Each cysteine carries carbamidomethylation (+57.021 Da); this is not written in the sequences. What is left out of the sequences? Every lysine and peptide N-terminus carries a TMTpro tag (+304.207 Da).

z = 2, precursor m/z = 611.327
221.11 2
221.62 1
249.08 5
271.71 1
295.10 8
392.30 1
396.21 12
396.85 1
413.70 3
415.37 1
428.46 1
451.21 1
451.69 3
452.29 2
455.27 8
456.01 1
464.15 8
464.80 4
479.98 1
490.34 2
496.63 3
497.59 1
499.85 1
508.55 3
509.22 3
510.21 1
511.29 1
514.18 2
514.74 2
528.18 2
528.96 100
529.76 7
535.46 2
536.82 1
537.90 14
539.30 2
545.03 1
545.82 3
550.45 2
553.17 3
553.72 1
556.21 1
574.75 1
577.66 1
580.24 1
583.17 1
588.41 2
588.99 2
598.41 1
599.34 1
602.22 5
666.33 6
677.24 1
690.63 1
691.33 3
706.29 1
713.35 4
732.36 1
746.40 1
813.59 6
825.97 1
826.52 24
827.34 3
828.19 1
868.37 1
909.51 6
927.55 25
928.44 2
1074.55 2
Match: GFGFITFE
Conf.: very strong, 98%
Lower-ranked matches: none close
PTMs: only the fixed ones | Formula: C54[13C]7H85N9[15N]2O15 | Matched intensity: 26% | Bonds covered: 2 of 7 | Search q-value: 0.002 | Source protein: DAZ-associated protein 1 (Dazap1, Q9JII5) | Neutral mass: 1220.639 Da | Specificity: one end was not made by the enzyme
Marked peaks:
- y2, 295.10
- y3, 396.21
- prec-H2O 2+, 602.22
- b5, 826.52
- b5 isotope, 827.34
- b6-H2O, 909.51
- b6, 927.55
- b6 isotope, 928.44

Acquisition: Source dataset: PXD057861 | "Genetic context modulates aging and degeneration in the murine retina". Sample: Mus musculus. The sample: material: retina; mixed conditions: nine mouse strains at 4, 12 and 18 months, both sexes, plus pooled carrier channel. Proteins were cut into peptides with trypsin. Acquisition details: instrument Orbitrap Eclipse, fragmentation CID. Fragment masses are of low resolution, good to about 0.5 m/z.